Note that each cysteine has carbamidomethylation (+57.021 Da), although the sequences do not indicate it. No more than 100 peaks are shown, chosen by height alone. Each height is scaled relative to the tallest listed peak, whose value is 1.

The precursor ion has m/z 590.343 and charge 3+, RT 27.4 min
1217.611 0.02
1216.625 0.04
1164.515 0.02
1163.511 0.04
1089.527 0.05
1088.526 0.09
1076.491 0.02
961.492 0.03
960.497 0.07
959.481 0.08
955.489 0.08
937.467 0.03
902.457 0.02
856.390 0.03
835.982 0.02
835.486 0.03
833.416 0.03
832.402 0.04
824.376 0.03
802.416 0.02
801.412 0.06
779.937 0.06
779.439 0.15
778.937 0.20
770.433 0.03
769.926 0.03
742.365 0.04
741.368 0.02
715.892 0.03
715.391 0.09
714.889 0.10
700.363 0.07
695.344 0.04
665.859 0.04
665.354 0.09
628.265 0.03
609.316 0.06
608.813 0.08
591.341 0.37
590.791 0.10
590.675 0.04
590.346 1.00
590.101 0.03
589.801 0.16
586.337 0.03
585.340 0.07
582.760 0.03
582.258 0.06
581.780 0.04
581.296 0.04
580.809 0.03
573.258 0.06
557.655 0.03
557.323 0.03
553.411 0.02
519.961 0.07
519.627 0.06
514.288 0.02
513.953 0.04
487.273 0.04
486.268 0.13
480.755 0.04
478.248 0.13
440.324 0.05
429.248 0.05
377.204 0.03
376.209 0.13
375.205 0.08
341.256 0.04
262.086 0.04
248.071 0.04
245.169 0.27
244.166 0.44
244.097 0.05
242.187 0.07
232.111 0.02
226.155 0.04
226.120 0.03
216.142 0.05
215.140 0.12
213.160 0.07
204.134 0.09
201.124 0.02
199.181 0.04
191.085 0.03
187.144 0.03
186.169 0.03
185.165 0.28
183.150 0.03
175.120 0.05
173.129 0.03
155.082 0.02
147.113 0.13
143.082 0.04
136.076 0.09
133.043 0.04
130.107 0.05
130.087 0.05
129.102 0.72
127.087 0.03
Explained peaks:
* 147.113 = y1 +K
* 204.134 = y2 +G
* 429.248 = y4 +PQ
* 486.268 = y5 +G
* 585.340 = y6 +V
* 700.363 = y7 +D
* 801.412 = y8 +T
* 902.457 = y9 +T
* 959.481 = y10 +G
* 1088.526 = y11 +E
* 1216.625 = y12 +K
* 608.813 = y12++
* 665.354 = y13++ +I
* 714.889 = y14++ +V
* 778.937 = y15++ +K
* 519.627 = y15+++
* 835.486 = y16++ +L
* 557.323 = y16+++
* 213.160 = b2 +VL
* 341.256 = b3 +K
* 440.324 = b4 +V
* 553.411 = b5 +I
* 129.102 = y1-H2O
* 130.087 = y1-NH3
* 769.926 = y15-H2O++
* 185.165 = a2
* 590.346 = prec+++
* 130.107 = y1-H2O isotope
* 186.169 = a2 isotope
* 487.273 = y5 isotope
* 519.961 = y15+++ isotope
* 557.655 = y16+++ isotope
* 609.316 = y12++ isotope
* 665.859 = y13++ isotope
* 715.391 = y14++ isotope
* 715.892 = y14++ 2nd isotope
* 770.433 = y15-H2O++ isotope
* 779.439 = y15++ isotope
* 779.937 = y15++ 2nd isotope
* 802.416 = y8 isotope
* 835.982 = y16++ isotope
* 1089.527 = y11 isotope
Interpretation: VLKVIKEGTTDVGPQGK, secure, 99%
Molecular formula: C78H137N21O25
Calculated monoisotopic mass: 1768.0094 Da
Bonds covered: 15 of 16
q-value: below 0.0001
Protein: NTR domain-containing protein (A0A8C4F0G1)
Position in protein: 367-383
Organism: Dicentrarchus labrax
Order taken from the database: P14-Q15

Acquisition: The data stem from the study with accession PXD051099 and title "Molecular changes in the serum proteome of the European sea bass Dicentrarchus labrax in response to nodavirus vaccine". Organism(s): Dicentrarchus labrax. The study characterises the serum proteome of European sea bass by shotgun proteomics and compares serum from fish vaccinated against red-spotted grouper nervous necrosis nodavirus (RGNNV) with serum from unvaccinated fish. Sample conditions: material: blood serum. Proteins were cut into peptides with trypsin. Tandem mass spectra were obtained on Orbitrap Exploris 480.